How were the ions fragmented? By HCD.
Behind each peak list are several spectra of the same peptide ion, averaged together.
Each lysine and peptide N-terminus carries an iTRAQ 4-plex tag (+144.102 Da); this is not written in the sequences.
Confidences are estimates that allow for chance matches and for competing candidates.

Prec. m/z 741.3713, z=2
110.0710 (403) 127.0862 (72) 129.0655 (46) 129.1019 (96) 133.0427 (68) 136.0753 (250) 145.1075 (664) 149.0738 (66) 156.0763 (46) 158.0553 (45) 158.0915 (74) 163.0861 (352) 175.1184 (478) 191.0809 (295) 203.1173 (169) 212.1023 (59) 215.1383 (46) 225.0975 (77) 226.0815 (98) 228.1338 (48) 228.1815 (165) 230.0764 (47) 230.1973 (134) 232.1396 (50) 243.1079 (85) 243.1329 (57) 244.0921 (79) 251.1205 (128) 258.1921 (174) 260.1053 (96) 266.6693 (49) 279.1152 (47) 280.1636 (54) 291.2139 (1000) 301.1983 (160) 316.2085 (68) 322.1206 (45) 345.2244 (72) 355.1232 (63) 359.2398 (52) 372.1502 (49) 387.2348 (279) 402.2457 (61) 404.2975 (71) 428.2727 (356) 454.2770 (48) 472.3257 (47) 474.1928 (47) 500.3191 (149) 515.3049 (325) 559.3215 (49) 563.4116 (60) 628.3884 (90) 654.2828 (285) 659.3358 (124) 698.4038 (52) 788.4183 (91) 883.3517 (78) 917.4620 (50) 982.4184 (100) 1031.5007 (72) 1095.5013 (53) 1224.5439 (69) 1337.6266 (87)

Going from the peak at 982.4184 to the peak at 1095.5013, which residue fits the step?
They sit 113.0829 apart, and that matches leucine or isoleucine (L/I) (residue mass 113.0841).

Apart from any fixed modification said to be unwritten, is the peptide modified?
Nope.

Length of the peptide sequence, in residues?
Length: 11 residues.

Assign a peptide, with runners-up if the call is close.
LEIVNDYNSDR (0.99)

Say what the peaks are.
145.1075: intact tag, 175.1184: y1, 654.2828: y5, 387.2348: b2, 136.0753: Imm-Y, 258.1921: b1, 500.3191: b3, 230.1973: a1, 982.4184: y8, 883.3517: y7, 158.0915: y1-NH3, 1224.5439: y10, 1095.5013: y9, 359.2398: a2, 472.3257: a3, 474.1928: y4-NH3

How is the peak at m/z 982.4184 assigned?
For m/z 982.4184, the assignment is y8: the last 8 residues (VNDYNSDR), charge 1+.

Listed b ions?
b1, b2 and b3.

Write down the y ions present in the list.
y1, y5, y7, y8, y9 and y10.